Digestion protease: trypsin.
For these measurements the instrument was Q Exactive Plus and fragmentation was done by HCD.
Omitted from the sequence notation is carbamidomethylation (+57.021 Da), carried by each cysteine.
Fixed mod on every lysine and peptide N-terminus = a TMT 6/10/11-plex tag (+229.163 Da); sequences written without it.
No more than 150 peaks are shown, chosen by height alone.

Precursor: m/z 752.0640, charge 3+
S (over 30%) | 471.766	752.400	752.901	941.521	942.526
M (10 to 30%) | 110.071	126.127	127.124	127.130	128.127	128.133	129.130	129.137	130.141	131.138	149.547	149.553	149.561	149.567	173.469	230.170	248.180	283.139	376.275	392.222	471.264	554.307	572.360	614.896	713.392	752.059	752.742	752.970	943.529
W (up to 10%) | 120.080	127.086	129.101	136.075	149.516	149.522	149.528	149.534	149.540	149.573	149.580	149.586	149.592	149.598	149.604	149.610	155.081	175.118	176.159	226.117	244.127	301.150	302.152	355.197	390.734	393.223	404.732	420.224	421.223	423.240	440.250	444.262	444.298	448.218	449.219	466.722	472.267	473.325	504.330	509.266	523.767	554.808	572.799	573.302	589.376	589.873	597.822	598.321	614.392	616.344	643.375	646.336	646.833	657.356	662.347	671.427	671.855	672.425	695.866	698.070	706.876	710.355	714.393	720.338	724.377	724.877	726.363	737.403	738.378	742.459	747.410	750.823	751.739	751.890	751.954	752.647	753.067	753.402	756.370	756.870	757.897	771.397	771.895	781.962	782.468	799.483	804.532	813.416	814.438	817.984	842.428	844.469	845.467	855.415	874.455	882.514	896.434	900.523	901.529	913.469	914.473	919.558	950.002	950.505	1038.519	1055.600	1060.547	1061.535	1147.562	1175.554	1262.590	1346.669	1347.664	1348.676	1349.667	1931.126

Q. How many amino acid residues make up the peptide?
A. Length: 19 residues.

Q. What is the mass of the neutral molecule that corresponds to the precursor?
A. First m/z − 1.00728, then × 3: 2253.170 Da.

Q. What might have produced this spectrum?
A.
1. RDHAVALDSFAEPGSLPSR | 0.99

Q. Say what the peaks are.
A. 110.071 imm(H), 120.080 imm(F), 126.127 tag reporter, 127.124 tag reporter, 127.130 tag reporter, 128.127 tag reporter, 128.133 tag reporter, 129.130 tag reporter, 129.137 tag reporter, 130.141 tag reporter, 131.138 tag reporter, 175.118 y1, 230.170 intact tag, 355.197 b4++, 404.732 b5++, 440.250 b6++, 554.307 b8++, 554.808 b8++ iso1, 597.822 b9++, 598.321 b9++ iso1, 616.344 y6, 662.347 b10-H2O++, 706.876 b11++, 713.392 y7, 714.393 y7 iso1, 752.059 precursor+++, 771.397 b12++, 771.895 b12++ iso1, 842.428 y8, 896.434 y9-NH3, 913.469 y9, 914.473 y9 iso1, 1060.547 y10, 1147.562 y11, 1262.590 y12

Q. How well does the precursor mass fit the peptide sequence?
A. Expected m/z 752.0641; deviation -0.1 ppm.

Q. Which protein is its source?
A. Autophagy-related protein 13 (CTHT_0042310, G0SAH5, Chaetomium thermophilum), residues 338 to 356.

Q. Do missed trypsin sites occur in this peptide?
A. It contains 1, located after R1.